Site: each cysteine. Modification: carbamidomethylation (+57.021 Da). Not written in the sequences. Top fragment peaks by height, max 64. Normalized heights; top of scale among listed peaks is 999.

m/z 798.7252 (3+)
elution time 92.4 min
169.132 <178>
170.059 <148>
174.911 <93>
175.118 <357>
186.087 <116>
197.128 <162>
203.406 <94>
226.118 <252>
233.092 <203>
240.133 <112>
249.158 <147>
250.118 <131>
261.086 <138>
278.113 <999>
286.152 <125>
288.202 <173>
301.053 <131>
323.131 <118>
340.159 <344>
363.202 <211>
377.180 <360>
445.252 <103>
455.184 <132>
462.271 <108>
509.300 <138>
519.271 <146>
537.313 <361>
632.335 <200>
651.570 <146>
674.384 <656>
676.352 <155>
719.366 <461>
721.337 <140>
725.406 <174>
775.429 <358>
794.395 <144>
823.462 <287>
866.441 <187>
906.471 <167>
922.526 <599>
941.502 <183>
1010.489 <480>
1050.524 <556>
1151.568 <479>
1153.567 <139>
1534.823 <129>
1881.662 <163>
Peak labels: 175.118 (y1 +R), 288.202 (y2 +I), 674.384 (y6), 775.429 (y7 +T), 906.471 (y8 +M), 1050.524 (y10 +GS), 1151.568 (y11 +T), 278.113 (b2 +YN), 377.180 (b3 +V), 261.086 (b2-NH3), 250.118 (a2), 340.159 (int. PQN), 455.184 (int. DPQN)
Call: YNVWLDPQNLTGSMTPTSTIR (prob. 99%)
PTMs: none
Formula: C105H164N28O34S
Theoretical neutral mass: 2393.1685 Da
Share of listed intensity explained: 43%
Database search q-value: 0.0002
Residues the ladder does not order: Y1-N2, W4-L10, G12-S13, P16-T19

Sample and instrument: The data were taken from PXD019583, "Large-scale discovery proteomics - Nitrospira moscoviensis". The sample is from Nitrospira moscoviensis. Digestion: trypsin. The peptides were measured on Q Exactive.